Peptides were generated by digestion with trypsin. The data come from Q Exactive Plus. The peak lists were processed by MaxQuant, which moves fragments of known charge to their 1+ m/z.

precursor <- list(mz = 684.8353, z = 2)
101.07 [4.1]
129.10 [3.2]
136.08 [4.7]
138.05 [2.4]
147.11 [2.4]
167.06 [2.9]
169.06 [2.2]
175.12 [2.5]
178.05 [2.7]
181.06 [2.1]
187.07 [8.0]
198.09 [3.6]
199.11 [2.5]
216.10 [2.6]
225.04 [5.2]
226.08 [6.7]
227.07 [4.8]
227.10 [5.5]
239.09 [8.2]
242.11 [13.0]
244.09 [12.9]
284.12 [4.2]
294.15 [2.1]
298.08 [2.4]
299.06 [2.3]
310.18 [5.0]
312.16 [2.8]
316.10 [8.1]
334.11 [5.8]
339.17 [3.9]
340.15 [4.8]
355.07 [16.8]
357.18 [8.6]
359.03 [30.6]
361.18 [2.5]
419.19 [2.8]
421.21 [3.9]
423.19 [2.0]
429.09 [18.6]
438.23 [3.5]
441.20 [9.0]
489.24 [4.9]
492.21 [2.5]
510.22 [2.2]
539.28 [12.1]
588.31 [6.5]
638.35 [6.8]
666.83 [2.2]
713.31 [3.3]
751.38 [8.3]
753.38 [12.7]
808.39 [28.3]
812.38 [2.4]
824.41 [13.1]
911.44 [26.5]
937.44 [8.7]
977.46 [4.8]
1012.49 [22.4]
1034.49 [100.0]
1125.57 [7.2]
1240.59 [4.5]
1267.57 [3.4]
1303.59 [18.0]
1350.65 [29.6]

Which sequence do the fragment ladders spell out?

The precursor has m/z 684.8353 and charge 2+, which gives a neutral mass of 1367.656 Da.

y fragments, read from the C-terminus, starting with one water and one proton (19.018):
y1 147.11: +128.09 = K
y2 310.18: +163.07 = Y
y3 438.23: +128.05 = Q
y4 539.28: +101.05 = T
y5 638.35: +99.07 = V
y6 753.38: +115.03 = D
y7 824.41: +71.03 = A
y8 911.44: +87.03 = S
y9 1012.49: +101.05 = T
y10 1125.57: +113.08 = L/I
Intact peptide (MH+) less the final y ion: 243.09 = possibly D + Q, or E + N, or G + W (order not shown)

Take a proton (1.007) as the start and read the b series from the N-terminus:
b2 244.09: +243.08 = possibly D + Q, or E + N, or G + W (order not shown)
b3 357.18: +113.09 = L/I

Result: [243.08 Da]LTSADVTQYK, incomplete where a mass is shown. L is written for L/I.

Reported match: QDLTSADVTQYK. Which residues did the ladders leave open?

QD weighs 243.086, for the gap of 243.08.
Calculated mass 1367.657 Da; observed 1367.656 Da.

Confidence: 99%
Peak annotations:
147.11  y1
310.18  y2
438.23  y3
539.28  y4
638.35  y5
753.38  y6
824.41  y7
911.44  y8
1012.49  y9
1125.57  y10
244.09  b2
357.18  b3
129.10  y1-H2O
421.21  y3-NH3
226.08  b2-H2O
227.07  b2-NH3
339.17  b3-H2O
340.15  b3-NH3
441.20  b4-NH3
713.31  b7-H2O
812.38  b8-H2O
101.07  a1
216.10  a2
136.08  immonium Y